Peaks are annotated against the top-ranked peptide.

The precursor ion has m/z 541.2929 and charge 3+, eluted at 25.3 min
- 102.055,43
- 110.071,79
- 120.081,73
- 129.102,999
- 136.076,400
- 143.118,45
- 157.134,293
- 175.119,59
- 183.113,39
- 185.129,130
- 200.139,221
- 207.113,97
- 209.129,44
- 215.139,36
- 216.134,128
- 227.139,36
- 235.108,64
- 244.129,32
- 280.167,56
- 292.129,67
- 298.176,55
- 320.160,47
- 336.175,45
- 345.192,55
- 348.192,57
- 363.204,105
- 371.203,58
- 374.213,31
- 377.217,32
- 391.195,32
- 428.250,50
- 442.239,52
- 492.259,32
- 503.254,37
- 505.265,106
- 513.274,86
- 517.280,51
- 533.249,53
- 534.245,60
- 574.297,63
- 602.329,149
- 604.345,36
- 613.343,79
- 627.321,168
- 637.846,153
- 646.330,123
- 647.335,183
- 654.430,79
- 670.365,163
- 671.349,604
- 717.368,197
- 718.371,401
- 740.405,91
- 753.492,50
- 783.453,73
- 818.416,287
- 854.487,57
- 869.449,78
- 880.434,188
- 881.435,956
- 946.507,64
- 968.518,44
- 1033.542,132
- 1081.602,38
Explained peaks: 175.119 y1 +R, 374.213 y3 +QA, 503.254 y4 +E, 574.297 y5 +A, 671.349 y6 +P, 336.175 y6^2+, 818.416 y7 +F, 946.507 y8 +K, 1033.542 y9 +S, 517.280 y9^2+, 602.329 y11^2+ +GI, 637.846 y12^2+ +A, 185.129 b2 +AL, 348.192 b3 +Y, 157.134 a2, 292.129 int YAG, 345.192 int SKF-H2O, 363.204 int SKF, 102.055 immonium E, 120.081 immonium F, 136.076 immonium Y
Rank 1: ALYAGISKFPAEQAR
Probability: 90%
Could also be: none in contention
Intensity explained: 34%; Cleavages seen: 11 of 14; Protein match: Aldo/keto reductase (Amuc_1527, B2ULG1); Residues the ladder does not order: A1-L2, G5-I6, Q13-A14
Probably co-isolated: LADKIIVELNAAHSK [z=3] - 371.203 y3, 428.250 b4, 442.239 y4, 627.321 y6, 740.405 y7, 753.492 b7, 869.449 y8, 968.518 y9, 1081.602 y10

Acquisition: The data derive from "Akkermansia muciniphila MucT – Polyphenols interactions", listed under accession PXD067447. Source species: Akkermansia muciniphila ATCC BAA-835. Recorded for this sample: strain: MucT (ATCC BAA-835); material: cells; medium: basal medium; treatment: vehicle control; time: 12 h. enzyme=trypsin. The fragmentation method was HCD, and the measurements were made on Orbitrap Exploris 480.